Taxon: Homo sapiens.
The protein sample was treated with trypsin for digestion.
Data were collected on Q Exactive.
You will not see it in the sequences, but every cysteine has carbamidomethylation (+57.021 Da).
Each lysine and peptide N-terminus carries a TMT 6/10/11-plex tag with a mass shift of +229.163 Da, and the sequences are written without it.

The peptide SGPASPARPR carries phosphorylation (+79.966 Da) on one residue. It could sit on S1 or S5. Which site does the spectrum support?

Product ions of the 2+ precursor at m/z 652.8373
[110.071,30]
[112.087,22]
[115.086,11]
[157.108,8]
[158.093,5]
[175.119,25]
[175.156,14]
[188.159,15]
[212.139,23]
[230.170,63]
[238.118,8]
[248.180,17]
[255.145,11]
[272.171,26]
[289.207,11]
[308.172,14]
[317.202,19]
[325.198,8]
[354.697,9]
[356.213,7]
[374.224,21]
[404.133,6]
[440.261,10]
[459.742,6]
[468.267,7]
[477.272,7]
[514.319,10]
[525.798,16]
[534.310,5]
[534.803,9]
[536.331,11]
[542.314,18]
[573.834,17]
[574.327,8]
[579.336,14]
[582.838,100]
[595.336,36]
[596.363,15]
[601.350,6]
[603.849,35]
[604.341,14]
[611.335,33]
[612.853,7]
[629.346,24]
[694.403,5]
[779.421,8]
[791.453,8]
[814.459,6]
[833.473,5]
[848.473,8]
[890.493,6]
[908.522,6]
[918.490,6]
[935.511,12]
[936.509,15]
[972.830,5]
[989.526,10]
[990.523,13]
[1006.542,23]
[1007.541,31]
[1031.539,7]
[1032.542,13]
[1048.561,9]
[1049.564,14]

S5 is the modified position, so the peptide reads SGPAS[+79.9663]PARPR. Looking at b(1) at 317.202, b(2) at 374.224 and b(4) at 542.314, the match is with S5, not with S1.

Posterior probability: 0.99
Explained peaks: 175.119: y(1); 272.171: y(2); 596.363: y(5); 317.202: b(1); 374.224: b(2); 542.314: b(4); 157.108: y(1)-H2O; 158.093: y(1)-NH3; 255.145: y(2)-NH3; 579.336: y(5)-NH3; 833.473: y(8)-H3PO4; 890.493: y(9)-H3PO4; 356.213: b(2)-H2O; 611.335: b(5)-H3PO4; 779.421: b(7)-H3PO4; 468.267: b(8)-H3PO4^2+; 289.207: a(1); 514.319: a(4); 603.849: precursor-H3PO4^2+; 325.198: internal PAR; 112.087: imm(R-NH3); 230.170: intact tag